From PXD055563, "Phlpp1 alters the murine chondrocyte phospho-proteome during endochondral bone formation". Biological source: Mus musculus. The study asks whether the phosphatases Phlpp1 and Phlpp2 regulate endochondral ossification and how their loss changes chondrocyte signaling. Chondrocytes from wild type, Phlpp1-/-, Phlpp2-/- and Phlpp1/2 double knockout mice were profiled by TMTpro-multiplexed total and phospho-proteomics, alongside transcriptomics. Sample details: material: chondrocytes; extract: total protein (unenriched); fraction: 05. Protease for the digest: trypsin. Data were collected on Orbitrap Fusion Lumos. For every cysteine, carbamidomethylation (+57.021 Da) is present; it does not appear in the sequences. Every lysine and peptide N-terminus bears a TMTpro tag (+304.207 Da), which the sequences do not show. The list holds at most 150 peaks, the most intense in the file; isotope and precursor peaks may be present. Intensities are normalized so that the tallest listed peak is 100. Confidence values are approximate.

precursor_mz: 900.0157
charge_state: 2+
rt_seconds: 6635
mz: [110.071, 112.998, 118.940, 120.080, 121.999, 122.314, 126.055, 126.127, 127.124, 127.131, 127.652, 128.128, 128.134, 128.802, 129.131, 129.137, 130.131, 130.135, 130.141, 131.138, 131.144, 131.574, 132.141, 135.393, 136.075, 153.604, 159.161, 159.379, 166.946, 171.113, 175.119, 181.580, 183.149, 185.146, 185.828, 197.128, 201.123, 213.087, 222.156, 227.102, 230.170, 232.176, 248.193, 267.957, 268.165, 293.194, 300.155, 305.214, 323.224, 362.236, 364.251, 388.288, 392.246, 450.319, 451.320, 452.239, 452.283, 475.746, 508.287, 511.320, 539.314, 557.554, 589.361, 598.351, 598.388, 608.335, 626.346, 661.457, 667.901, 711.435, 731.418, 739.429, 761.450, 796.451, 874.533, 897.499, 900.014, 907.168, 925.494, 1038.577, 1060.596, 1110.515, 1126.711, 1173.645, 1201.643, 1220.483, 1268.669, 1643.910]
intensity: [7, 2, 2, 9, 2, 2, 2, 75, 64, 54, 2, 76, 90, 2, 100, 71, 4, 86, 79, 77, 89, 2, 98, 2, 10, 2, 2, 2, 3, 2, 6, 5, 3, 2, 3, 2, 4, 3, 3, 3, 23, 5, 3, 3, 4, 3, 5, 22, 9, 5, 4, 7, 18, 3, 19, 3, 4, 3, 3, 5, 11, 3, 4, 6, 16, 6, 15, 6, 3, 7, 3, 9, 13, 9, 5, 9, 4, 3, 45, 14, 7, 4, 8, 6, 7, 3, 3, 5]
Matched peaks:
451.320,y1
598.388,y2
761.450,y3
874.533,y4
1060.596,y6
392.246,b1
539.314,b2
626.346,b3
739.429,b4
796.451,b5
925.494,b6
1038.577,b7
1201.643,b8
608.335,b3-H2O
364.251,a1
511.320,a2
598.351,a3
711.435,a4
897.499,a6
1173.645,a8
900.014,parent^2
171.113,int LG
201.123,int SL
300.155,int LGE
120.080,immonium F
136.075,immonium Y
305.214,intact tag
126.127,reporter ion
127.124,reporter ion
127.131,reporter ion
128.128,reporter ion
128.134,reporter ion
129.131,reporter ion
129.137,reporter ion
130.131,reporter ion
130.135,reporter ion
130.141,reporter ion
131.138,reporter ion
131.144,reporter ion
132.141,reporter ion
Rank 1: SFSLGEIYFK [0.99]
Formula: C74[13C]14H133N13[15N]4O22 | Monoisotopic mass: 1798.0162 Da | Precursor error: +0.3 ppm | Share of listed intensity explained: 87% | Bonds covered: 9 of 9 | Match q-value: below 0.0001 | From protein: Cation-independent mannose-6-phosphate receptor (Igf2r, Q07113) | Residues: 2140-2149 | Observed mass: 1798.017 Da | Order not shown by the fragments: none